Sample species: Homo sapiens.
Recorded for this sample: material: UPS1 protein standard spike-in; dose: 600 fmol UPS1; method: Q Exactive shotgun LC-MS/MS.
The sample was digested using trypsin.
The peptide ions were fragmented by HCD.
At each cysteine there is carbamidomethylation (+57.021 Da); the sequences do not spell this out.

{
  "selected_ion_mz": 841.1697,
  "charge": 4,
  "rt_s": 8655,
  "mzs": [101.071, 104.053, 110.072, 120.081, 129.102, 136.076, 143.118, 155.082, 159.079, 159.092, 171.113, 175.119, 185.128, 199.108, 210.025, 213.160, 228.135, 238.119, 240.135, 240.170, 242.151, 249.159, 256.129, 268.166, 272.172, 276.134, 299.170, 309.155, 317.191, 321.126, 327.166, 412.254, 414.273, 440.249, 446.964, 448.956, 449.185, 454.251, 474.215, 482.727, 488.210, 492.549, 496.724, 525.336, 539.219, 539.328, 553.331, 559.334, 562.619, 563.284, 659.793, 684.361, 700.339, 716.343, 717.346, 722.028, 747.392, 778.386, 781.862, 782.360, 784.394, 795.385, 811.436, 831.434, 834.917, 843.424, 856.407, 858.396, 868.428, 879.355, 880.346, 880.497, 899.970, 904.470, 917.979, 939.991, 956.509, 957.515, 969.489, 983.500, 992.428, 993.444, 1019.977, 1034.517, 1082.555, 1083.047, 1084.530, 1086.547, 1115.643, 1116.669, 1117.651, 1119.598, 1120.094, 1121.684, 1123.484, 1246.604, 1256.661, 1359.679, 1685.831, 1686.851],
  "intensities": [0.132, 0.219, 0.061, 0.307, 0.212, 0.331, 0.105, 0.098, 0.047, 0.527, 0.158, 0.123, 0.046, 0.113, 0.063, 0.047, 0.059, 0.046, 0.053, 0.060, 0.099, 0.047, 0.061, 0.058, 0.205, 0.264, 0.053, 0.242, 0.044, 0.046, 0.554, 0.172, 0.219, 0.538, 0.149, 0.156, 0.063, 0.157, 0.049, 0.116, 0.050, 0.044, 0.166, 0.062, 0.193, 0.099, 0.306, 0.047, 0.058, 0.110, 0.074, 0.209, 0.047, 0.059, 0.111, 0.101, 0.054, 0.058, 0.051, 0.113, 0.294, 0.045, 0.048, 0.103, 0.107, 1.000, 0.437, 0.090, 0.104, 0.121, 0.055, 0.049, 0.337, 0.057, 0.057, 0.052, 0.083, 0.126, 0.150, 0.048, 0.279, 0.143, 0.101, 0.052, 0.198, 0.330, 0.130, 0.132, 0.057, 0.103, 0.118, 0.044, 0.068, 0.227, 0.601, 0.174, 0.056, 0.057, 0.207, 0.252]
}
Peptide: GQSHEPENLMPTQIIPGTALYNIGDMVHAAR isolated at M+1 0.90
Modifications: none
Formula: C145H230N42O46S2
Species: Homo sapiens
Observed mass: 3360.650 Da (M+1 peak)
Annotated peaks: y1 175.119; y3 317.191; y4 454.251; y6 684.361; y8 856.407; y9 969.489; y11 1246.604; y12 1359.679; y16 1685.831; y16^2+ 843.424; y16^3+ 562.619; y17^2+ 899.970; y18^2+ 956.509; y21^2+ 1119.598; b5 539.219; b8 879.355; b9 992.428; b9^2+ 496.724; b10 1123.484; b14^2+ 781.862; y7-NH3 782.360; y16-NH3^2+ 834.917; b9-NH3^2+ 488.210; PGT-H2O internal 238.119; PGT internal 256.129; IPG internal 268.166; PTQ-H2O internal 309.155; PTQ internal 327.166; PTQI internal 440.249; PTQII internal 553.331; Imm-Q 101.071; Imm-M 104.053; Imm-H 110.072; Imm-Y 136.076; y21^2+ iso1 1120.094